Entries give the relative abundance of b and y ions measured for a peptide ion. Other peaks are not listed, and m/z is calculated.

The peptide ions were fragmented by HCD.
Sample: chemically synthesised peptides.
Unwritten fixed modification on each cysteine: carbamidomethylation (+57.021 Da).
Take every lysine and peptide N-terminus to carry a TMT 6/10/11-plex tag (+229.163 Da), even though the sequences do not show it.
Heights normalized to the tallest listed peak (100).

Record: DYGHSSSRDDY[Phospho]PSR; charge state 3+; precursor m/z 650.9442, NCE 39
> 175.119,45.0 y1
> 262.151,2.0 y2
> 345.197,27.0 b1
> 351.674,22.0 b4++
> 359.204,14.0 y3
> 395.190,9.0 b5++
> 482.222,3.0 b7++
> 494.698,5.0 y7++
> 508.260,4.0 b2
> 538.214,4.0 y8++
> 560.273,15.0 b8++
> 565.282,34.0 b3
> 602.233,55.0 y4
> 617.786,25.0 b9++
> 675.300,100.0 b10++
> 693.775,3.0 y11++
> 702.341,13.0 b4
> 717.260,18.0 y5
> 789.373,5.0 b5
> 796.814,25.0 b11++
> 803.818,21.0 y13++
> 832.287,13.0 y6
> 888.857,13.0 b13++

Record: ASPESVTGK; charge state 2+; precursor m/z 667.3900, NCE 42
> 301.207,95.0 b1
> 376.276,64.0 y1
> 388.239,75.0 b2
> 433.297,61.0 y2
> 534.345,100.0 y3
> 614.335,39.0 b4
> 701.367,41.0 b5
> 720.445,46.0 y5
> 800.435,17.0 b6
> 901.483,20.0 b7
> 946.541,62.0 y7
> 1033.573,30.0 y8

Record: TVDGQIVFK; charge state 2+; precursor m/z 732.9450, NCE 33
> 331.218,41.0 b1
> 376.276,49.0 y1
> 430.286,25.0 b2
> 523.344,51.0 y2
> 545.313,100.0 b3
> 602.335,8.0 b4
> 622.413,35.0 y3
> 730.393,29.0 b5
> 735.497,16.0 y4
> 843.477,20.0 b6
> 863.555,3.0 y5
> 920.577,39.0 y6
> 942.546,17.0 b7
> 1035.604,10.0 y7
> 1089.614,7.0 b8
> 1134.672,9.0 y8

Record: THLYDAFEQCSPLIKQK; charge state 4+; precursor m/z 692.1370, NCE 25
> 291.184,5.0 b3++
> 372.716,8.0 b4++
> 376.276,10.0 y1
> 395.609,13.0 y6+++
> 424.620,3.0 y7+++
> 430.229,35.0 b5++
> 431.300,15.0 y3++
> 465.748,63.0 b6++
> 468.277,8.0 b2
> 477.963,5.0 y8+++
> 487.842,8.0 y4++
> 504.334,6.0 y2
> 520.650,10.0 y9+++
> 539.282,28.0 b7++
> 544.384,3.0 y5++
> 563.664,3.0 y10+++
> 581.361,9.0 b3
> 592.910,82.0 y6++
> 603.803,62.0 b8++
> 612.687,8.0 y11+++
> 636.426,87.0 y7++
> 667.833,44.0 b9++
> 716.442,100.0 y8++
> 744.424,7.0 b4
> 747.848,27.0 b10++
> 780.471,71.0 y9++
> 791.364,10.0 b11++
> 844.992,60.0 y10++
> 859.451,8.0 b5
> 896.432,4.0 b13++
> 918.526,19.0 y11++
> 930.488,22.0 b6
> 954.045,8.0 y12++
> 1011.558,13.0 y13++
> 1077.557,14.0 b7
> 1093.090,4.0 y14++
> 1206.599,14.0 b8
> 1334.658,4.0 b9
> 1581.720,2.0 b11

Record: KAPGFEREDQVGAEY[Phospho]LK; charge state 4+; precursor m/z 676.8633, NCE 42
> 294.218,22.0 b1++
> 329.736,19.0 b2++
> 376.276,74.0 y1
> 406.773,5.0 b4++
> 415.589,5.0 b7+++
> 458.603,4.0 b8+++
> 466.738,2.0 y5++
> 480.308,10.0 b5++
> 489.360,44.0 y2
> 496.945,100.0 b9+++
> 539.631,24.0 b10+++
> 544.829,19.0 b6++
> 572.654,8.0 b11+++
> 587.428,10.0 b1
> 591.661,29.0 b12+++
> 615.340,13.0 b13+++
> 622.879,4.0 b7++
> 658.355,20.0 b14+++
> 658.465,5.0 b2
> 687.401,3.0 b8++
> 732.389,23.0 y3
> 739.365,3.0 b15+++
> 744.914,35.0 b9++
> 808.943,11.0 b10++
> 858.478,5.0 b11++
> 861.432,3.0 y4
> 886.988,13.0 b12++
> 922.507,10.0 b13++
> 932.469,6.0 y5
> 975.464,5.0 y14++
> 987.028,15.0 b14++
> 989.491,15.0 y6

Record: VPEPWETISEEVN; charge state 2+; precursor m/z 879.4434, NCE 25
> 133.061,27.3 y1
> 232.129,54.6 y2
> 329.239,54.6 b1
> 361.172,15.9 y3
> 490.214,6.8 y4
> 555.334,59.1 b3
> 577.246,13.6 y5
> 838.466,29.6 b5
> 967.509,72.7 b6
> 1068.556,43.2 b7
> 1181.640,100.0 b8
> 1268.672,25.0 b9
> 1397.715,15.9 b10
> 1526.758,15.9 b11

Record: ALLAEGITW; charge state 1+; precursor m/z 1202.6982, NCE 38
> 205.097,3.0 y1
> 301.207,71.0 b1
> 306.145,5.0 y2
> 414.291,100.0 b2
> 527.375,78.0 b3
> 598.413,46.0 b4
> 727.455,34.0 b5
> 784.477,52.0 b6
> 897.561,7.0 b7
> 998.608,2.0 b8

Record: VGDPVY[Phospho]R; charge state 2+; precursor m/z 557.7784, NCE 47
> 175.119,47.0 y1
> 329.239,12.0 b1
> 386.260,14.0 b2
> 418.149,7.0 y2
> 501.287,82.0 b3
> 517.217,3.0 y3
> 598.340,10.0 b4
> 614.270,100.0 y4
> 697.408,3.0 b5
> 786.318,2.0 y6

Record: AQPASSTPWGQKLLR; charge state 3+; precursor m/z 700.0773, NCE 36
> 175.119,72.7 y1
> 301.207,54.5 b1
> 429.266,100.0 b2
> 472.316,9.1 y6++
> 597.356,18.2 b4
> 613.882,54.5 y8++
> 664.406,9.1 y9++
> 684.388,18.2 b5
> 751.438,9.1 y11++
> 771.420,18.2 b6
> 786.957,9.1 y12++
> 835.483,100.0 y13++
> 849.472,9.1 b12++
> 872.468,36.4 b7
> 899.512,18.2 y14++
> 906.014,18.2 b13++
> 943.625,18.2 y6
> 962.556,36.4 b14++
> 1129.704,18.2 y7
> 1226.757,45.5 y8
> 1669.959,9.1 y13

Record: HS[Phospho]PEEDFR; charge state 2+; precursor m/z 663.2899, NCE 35
> 175.119,9.0 y1
> 322.187,100.0 y2
> 367.229,11.0 b1
> 437.214,2.0 y3
> 502.700,2.0 b6++
> 534.227,4.0 b2
> 566.257,4.0 y4
> 792.352,26.0 y6
> 889.365,1.0 b5
> 1004.392,9.0 b6